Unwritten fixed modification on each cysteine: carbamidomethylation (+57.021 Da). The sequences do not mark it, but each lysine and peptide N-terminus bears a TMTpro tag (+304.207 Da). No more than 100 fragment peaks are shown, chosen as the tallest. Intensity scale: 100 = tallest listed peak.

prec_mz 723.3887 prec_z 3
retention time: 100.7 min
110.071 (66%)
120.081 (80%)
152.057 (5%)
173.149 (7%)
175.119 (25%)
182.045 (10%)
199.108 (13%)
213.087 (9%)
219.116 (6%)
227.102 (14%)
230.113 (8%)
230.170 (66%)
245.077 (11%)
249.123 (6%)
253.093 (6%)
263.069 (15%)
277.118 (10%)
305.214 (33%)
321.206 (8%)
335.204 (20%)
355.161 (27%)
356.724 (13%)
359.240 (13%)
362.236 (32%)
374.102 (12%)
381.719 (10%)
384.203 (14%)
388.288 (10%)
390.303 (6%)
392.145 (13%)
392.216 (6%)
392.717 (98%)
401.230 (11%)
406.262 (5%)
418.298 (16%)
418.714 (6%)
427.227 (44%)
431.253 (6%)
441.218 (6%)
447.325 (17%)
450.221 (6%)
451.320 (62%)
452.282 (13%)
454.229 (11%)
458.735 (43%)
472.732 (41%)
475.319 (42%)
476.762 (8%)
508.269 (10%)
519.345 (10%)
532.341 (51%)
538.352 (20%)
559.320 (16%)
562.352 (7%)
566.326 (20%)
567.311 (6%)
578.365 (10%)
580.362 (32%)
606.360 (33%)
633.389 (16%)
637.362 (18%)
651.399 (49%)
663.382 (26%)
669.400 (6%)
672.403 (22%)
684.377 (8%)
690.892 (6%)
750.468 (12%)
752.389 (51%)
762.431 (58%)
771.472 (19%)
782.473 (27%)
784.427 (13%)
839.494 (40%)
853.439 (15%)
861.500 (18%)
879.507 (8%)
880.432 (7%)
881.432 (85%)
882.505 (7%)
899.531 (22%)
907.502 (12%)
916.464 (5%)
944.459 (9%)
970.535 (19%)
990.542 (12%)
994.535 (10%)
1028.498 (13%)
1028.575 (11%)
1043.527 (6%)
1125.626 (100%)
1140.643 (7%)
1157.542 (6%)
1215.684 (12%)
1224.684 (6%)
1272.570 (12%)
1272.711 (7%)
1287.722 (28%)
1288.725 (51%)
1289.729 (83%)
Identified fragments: 110.071 [Imm-H], 175.119 [y1], 305.214 [tag ion], 335.204 [b3++], 355.161 [internal PEQ], 359.240 [y3], 384.203 [b4-NH3++], 390.303 [a1], 392.717 [b4++], 418.298 [b1], 454.229 [internal VPEQ], 472.732 [b5++], 532.341 [b2], 559.320 [y5], 567.311 [internal PEQVI], 669.400 [b3], 672.403 [y6], 771.472 [y7], 784.427 [b4], 882.505 [y8-NH3], 899.531 [y8], 916.464 [a5], 944.459 [b5], 1028.575 [y9], 1043.527 [b6], 1125.626 [y10], 1224.684 [y11]
Peptide call: INHDCVPEQVIAEAIR
P(correct): 99%
Modified residues: only the fixed ones; Formula: C87[13C]7H155N25[15N]2O29S; Calculated mass: 2167.1380 Da; Error: +2.9 ppm; Matched intensity: 31%; Bonds covered: 13 of 15; Measured neutral mass: 2167.144 Da; Order not fixed by the main ion series: A12-E13, A14-I15
Probable co-eluting peptide: FNADEFEDM[Oxidation]VAEK (3+, m/z 723.69): 451.320 [y1], 566.326 [b2], 580.362 [y2], 637.362 [b3], 651.399 [y3], 750.468 [y4], 752.389 [b4], 881.432 [b5], 1028.498 [b6], 1157.542 [b7], 1272.570 [b8]

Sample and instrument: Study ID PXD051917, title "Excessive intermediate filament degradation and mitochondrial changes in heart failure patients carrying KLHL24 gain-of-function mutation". This sample is of Homo sapiens origin. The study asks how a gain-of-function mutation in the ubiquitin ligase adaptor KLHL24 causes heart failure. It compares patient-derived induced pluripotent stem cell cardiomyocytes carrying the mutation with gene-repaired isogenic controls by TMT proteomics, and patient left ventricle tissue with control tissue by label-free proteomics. The peptides result from digestion with trypsin. Instrument: Orbitrap Exploris 480 (fragmentation by HCD).